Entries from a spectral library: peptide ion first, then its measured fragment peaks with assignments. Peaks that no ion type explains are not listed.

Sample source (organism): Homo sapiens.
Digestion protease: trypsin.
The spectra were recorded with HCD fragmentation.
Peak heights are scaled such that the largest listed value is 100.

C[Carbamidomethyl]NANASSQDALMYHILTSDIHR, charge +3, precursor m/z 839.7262
```
mass=175.119;height=52 [y1]
mass=258.053;height=16 [b2-NH3]
mass=275.080;height=91 [b2]
mass=301.127;height=14 [int. YH]
mass=312.179;height=11 [y2]
mass=318.126;height=8 [a3]
mass=329.092;height=14 [b3-NH3]
mass=346.117;height=70 [b3]
mass=425.262;height=50 [y3]
mass=443.133;height=15 [b4-NH3]
mass=460.153;height=10 [b4]
mass=514.170;height=51 [b5-NH3]
mass=531.200;height=11 [b5]
mass=627.313;height=15 [y5]
mass=693.352;height=15 [y11++]
mass=728.367;height=45 [y6]
mass=785.419;height=18 [y13++]
mass=834.051;height=40 [precursor-NH3+++]
mass=841.451;height=100 [y7]
mass=950.466;height=23 [y16++]
mass=954.536;height=66 [y8]
mass=993.988;height=81 [y17++]
mass=1029.498;height=48 [y18++]
mass=1086.524;height=53 [y19++]
mass=1091.602;height=22 [y9]
mass=1122.050;height=17 [y20++]
mass=1254.653;height=45 [y10]
mass=1255.664;height=46 [y10 M+1]
mass=1385.709;height=19 [y11]
```
Confidence: 99%